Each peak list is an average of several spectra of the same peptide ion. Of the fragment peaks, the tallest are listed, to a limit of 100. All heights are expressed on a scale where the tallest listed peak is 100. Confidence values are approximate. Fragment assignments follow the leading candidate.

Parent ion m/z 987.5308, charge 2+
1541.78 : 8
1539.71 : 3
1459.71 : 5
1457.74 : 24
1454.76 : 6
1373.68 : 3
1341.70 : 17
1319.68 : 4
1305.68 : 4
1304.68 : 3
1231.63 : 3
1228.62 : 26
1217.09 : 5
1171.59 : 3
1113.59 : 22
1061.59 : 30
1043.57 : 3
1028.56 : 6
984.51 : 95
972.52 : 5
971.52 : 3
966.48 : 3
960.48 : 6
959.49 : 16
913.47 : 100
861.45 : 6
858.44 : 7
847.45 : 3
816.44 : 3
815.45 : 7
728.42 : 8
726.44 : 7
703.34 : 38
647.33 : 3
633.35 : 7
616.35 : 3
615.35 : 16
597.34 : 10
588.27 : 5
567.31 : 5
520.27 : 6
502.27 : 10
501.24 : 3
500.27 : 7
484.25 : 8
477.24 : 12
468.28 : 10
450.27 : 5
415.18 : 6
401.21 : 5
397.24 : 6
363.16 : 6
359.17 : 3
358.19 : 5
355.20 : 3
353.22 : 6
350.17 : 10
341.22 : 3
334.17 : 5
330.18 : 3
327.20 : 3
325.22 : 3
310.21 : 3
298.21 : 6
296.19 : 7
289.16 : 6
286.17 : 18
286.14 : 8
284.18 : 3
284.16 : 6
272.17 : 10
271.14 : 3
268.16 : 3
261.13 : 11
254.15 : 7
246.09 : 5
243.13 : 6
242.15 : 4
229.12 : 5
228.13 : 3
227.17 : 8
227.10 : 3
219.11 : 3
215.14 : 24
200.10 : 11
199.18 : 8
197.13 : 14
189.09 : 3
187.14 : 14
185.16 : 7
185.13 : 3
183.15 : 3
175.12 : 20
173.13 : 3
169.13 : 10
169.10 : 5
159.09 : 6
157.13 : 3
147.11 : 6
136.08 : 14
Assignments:
  157.13 IA-28 internal
  169.10 AP internal
  175.12 y1
  185.13 IA internal
  187.14 a2
  197.13 b2-18
  199.18 LL-28 internal
  215.14 b2
  219.11 AF internal
  227.10 PE internal
  227.17 LL internal
  229.12 LD internal
  268.16 b3-18
  286.17 b3
  358.19 LDL(+15.99) internal
  477.24 y5
  484.25 y10-17^2+
  502.27 b5-18
  520.27 b5
  588.27 y6-18
  615.35 b6-18
  616.35 b6-18 M+1
  633.35 b6
  703.34 y7
  728.42 b7-18
  913.47 y9
  984.51 y10
  1043.57 b10-18
  1061.59 b10
  1113.59 y11
  1228.62 y12
  1341.70 y13
Best match: TIAFSLLDL(+15.99)APIPEGSSAR, 0.99
Calculated mass: 1973.0470 Da; Matched intensity: 58%; Backbone bonds with an ion: 11 of 18; From protein: Luciferase-like monooxygenase (yhbW, P0ADV5); Taxon: Escherichia coli

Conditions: Taxonomy: Escherichia coli. The technique used to fragment the peptides was HCD.